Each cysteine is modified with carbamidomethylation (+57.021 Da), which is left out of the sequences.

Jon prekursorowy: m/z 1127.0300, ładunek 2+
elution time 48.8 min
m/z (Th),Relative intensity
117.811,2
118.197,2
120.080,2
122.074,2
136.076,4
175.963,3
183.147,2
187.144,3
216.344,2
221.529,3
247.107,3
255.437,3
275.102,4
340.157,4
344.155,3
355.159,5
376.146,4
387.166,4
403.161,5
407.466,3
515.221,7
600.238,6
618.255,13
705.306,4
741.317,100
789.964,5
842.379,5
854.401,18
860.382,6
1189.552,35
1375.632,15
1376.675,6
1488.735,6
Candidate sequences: {"EYQNTQLSVSTFLPEQSSHG as its M+1 isotope": 0.90}
PTMs: none; Monoisotopic mass: 2251.0393 Da; Explained intensity: 73%; Bond coverage: 6 of 19; Protein's organism: Homo sapiens; Observed mass: 2252.045 Da (M+1 peak); Order taken from the database: E1-Q6, L7-V9, S10-F12, P14-E15, S17-G20
Fragment annotation: 120.08 (imm. F), 136.08 (imm. Y), 275.10 (b2-H2O), 344.16 (internal QNT), 355.16 (internal PEQ), 387.17 (y4), 403.16 (b3-H2O), 515.22 (y5), 618.26 (b5-H2O), 741.32 (y7), 854.40 (y8), 860.38 (b7-NH3), 1189.55 (y11), 1488.74 (y14)

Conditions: The biological material was derived from Homo sapiens. The experiment used HCD for fragmentation.